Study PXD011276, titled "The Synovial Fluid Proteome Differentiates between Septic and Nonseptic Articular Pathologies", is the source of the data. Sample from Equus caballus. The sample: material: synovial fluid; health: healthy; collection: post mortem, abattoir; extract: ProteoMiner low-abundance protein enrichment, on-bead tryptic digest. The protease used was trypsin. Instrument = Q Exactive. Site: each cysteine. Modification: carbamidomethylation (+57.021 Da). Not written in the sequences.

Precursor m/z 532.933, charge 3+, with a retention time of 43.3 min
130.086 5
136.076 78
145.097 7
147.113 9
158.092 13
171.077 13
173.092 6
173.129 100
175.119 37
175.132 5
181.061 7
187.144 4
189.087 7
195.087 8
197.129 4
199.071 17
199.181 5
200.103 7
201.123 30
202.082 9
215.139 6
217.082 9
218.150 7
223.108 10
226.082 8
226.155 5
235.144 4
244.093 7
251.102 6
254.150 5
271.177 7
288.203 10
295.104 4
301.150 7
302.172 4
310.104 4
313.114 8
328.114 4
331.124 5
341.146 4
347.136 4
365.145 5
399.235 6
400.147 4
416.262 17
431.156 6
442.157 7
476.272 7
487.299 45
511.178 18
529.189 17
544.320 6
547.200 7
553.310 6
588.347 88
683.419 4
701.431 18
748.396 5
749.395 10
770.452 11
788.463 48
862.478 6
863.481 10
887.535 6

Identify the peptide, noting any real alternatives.
ESENSYVSLTAQLR - near certain, 99%

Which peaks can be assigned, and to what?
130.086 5 n/a
136.076 78 imm Y
145.097 7 internal TA-28
147.113 9 n/a
158.092 13 y1-17
171.077 13 n/a
173.092 6 internal TA
173.129 100 internal SL-28
175.119 37 y1
175.132 5 n/a
181.061 7 n/a
187.144 4 internal LT-28
189.087 7 a2
195.087 8 n/a
197.129 4 internal LT-18
199.071 17 b2-18
199.181 5 n/a
200.103 7 internal AQ
201.123 30 internal SL
202.082 9 internal NS
215.139 6 internal LT
217.082 9 b2
218.150 7 n/a
223.108 10 internal SY-28
226.082 8 internal EN-18
226.155 5 n/a
235.144 4 n/a
244.093 7 internal EN
251.102 6 internal SY
254.150 5 n/a
271.177 7 y2-17
288.203 10 y2
295.104 4 n/a
301.150 7 internal TAQ
302.172 4 internal SLT
310.104 4 n/a
313.114 8 internal SEN-18
328.114 4 b3-18
331.124 5 internal SEN
341.146 4 n/a
347.136 4 internal NSY-18
365.145 5 internal NSY
399.235 6 y3-17
400.147 4 n/a
416.262 17 y3
431.156 6 n/a
442.157 7 b4-18
476.272 7 n/a
487.299 45 y4
511.178 18 n/a
529.189 17 b5-18
544.320 6 n/a
547.200 7 b5
553.310 6 n/a
588.347 88 y5
683.419 4 y6-18
701.431 18 y6
748.396 5 n/a
749.395 10 n/a
770.452 11 y7-18
788.463 48 y7
862.478 6 n/a
863.481 10 n/a
887.535 6 y8

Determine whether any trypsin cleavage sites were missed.
None.

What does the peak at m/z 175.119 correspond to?
The peak at m/z 175.119 is the ion y1, which here means the last residue (R), charge 1+.